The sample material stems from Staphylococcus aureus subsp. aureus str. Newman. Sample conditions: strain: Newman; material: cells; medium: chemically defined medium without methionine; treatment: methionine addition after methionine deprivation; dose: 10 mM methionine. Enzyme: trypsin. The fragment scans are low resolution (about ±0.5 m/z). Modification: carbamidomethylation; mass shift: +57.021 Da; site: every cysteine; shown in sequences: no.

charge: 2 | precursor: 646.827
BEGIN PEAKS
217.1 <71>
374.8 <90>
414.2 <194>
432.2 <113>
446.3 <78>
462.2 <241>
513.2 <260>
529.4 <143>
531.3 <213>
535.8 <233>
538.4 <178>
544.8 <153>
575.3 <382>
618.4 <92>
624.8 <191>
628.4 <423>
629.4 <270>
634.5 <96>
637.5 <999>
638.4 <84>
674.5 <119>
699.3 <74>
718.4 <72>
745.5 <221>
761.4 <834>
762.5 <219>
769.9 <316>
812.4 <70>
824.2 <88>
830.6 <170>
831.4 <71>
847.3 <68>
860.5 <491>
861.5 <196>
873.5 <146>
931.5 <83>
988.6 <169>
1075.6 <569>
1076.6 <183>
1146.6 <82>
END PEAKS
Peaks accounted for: 446.3 y4 | 575.3 y5 +E | 674.5 y6 +V | 745.5 y7 +A | 873.5 y8 +Q | 544.8 y10 2+ +SQ | 618.4 y11 2+ +F | 718.4 b7 | 847.3 b8 +E | 1075.6 b10 +DL | 1146.6 b11 +A | 535.8 y10-H2O 2+ | 531.3 b5-NH3 | 637.5 precursor-H2O 2+ | 1076.6 b10 isotope
Match: GFSQQAVEDLAK [99%]
Mods: none
Elemental formula: C56H89N15O20
Share of listed intensity explained: 41%
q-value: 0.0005
Source protein: Ornithine carbamoyltransferase, catabolic (arcB, P65601)
Location: 114-125
Taxon: Staphylococcus aureus